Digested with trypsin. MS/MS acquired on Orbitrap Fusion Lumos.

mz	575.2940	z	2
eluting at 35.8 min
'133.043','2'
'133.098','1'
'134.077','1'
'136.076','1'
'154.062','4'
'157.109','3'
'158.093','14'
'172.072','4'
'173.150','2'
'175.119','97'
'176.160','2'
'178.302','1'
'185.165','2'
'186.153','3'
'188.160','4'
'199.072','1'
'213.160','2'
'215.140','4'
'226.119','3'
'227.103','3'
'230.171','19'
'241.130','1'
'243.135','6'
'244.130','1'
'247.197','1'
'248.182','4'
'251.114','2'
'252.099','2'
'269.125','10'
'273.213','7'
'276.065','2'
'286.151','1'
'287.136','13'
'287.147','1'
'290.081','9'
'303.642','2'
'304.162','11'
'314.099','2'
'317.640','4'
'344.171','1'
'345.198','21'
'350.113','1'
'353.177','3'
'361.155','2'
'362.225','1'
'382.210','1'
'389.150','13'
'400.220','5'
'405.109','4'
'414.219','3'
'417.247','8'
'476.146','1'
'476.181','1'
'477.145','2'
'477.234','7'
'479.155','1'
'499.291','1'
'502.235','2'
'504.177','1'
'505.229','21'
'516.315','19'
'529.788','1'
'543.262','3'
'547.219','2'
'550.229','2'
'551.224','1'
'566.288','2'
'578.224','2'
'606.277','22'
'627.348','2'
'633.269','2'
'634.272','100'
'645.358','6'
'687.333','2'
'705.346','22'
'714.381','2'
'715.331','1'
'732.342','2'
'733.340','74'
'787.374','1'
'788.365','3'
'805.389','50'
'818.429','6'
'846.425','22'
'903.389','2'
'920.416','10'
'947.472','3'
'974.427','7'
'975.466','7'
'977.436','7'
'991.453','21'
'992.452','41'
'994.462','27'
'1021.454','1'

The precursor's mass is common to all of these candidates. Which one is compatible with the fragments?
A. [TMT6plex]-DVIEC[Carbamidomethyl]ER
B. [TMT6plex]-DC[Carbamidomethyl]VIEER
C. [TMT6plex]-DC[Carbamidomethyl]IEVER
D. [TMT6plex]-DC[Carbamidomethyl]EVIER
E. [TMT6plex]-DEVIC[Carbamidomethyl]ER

D fits best.

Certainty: 99%
Peaks accounted for:
b3 634.272
y1 175.119
b4 733.340
y6 805.389
b5 846.425
a4 705.346
a3 606.277
b2 505.229
b1 345.198
y4 516.315
whole tag 230.171
y1-17 158.093
y2-17 287.136
C[Carbamidomethyl]EV internal 389.150
y2 304.162
C[Carbamidomethyl]E internal 290.081
y3 417.247
b6 975.466
a2 477.234
a5 818.429
IE internal 243.135
y5 645.358
y3-17 400.220
IE-28 internal 215.140
a6 947.472
y6-17 788.365
y1-18 157.109
VI-28 internal 185.165
C[Carbamidomethyl]EVI internal 502.235
VI internal 213.160
y5-18 627.348
Imm-C(cam) 133.043
prec-18^2+ 566.288
y4-17 499.291
y2-18 286.151
y6-18 787.374
b4-18 715.331